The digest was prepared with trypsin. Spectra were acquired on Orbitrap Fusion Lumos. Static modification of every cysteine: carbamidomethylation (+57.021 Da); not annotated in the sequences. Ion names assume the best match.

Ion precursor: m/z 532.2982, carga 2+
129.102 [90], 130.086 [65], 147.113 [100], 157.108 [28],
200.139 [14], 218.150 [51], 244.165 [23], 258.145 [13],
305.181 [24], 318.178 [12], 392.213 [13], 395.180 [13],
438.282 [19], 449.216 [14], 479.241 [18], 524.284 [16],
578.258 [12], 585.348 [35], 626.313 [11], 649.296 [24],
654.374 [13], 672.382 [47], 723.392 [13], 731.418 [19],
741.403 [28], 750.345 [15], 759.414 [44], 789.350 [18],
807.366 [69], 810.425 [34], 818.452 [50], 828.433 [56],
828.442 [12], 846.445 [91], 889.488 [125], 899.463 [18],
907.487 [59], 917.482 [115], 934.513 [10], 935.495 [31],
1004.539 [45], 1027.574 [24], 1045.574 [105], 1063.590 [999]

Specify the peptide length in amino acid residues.
10 residues long.

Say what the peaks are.
147.113 (y1), 218.150 (y2), 305.181 (y3), 392.213 (y4), 479.241 (y5), 626.313 (y6), 907.487 (y9), 438.282 (b4), 585.348 (b5), 672.382 (b6), 759.414 (b7), 846.445 (b8), 917.482 (b9), 129.102 (y1-H2O), 130.086 (y1-NH3), 200.139 (y2-H2O), 654.374 (b6-H2O), 741.403 (b7-H2O), 828.433 (b8-H2O), 731.418 (a7), 818.452 (a8), 889.488 (a9), 1063.590 (p)

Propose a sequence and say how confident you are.
1. RPALFSSSAK: firm